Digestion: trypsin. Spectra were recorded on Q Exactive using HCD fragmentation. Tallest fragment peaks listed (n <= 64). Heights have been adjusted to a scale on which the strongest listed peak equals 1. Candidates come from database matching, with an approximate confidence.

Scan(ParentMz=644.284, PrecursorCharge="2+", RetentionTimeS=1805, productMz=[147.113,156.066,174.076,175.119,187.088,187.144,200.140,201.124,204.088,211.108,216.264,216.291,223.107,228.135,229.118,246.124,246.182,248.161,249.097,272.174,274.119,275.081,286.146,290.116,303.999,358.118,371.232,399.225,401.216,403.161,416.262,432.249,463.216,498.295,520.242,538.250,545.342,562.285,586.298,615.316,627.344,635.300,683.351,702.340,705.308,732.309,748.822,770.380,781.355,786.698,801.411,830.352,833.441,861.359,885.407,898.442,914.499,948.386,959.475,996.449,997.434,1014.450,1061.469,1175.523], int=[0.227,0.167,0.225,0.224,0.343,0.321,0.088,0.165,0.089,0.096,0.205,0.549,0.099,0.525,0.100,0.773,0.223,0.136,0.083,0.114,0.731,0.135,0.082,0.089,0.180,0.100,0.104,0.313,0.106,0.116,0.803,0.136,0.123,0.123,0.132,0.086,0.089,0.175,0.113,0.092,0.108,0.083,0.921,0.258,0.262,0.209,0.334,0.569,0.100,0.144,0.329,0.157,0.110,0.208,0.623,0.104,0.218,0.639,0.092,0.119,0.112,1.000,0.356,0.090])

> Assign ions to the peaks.
175.119 -> y1; 272.174 -> y2; 586.298 -> y5; 683.351 -> y6; 770.380 -> y7; 885.407 -> y8; 1014.450 -> y9; 274.119 -> b2; 403.161 -> b3; 996.449 -> y9-H2O; 246.124 -> a2

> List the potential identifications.
1. SWEDSPGEQPR, 0.99
Probable co-eluting peptide: INISEGNC(cam)PER (2+, m/z 644.80): 228.135 -> b2; 401.216 -> y3; 732.309 -> y6; 861.359 -> y7; 948.386 -> y8; 1061.469 -> y9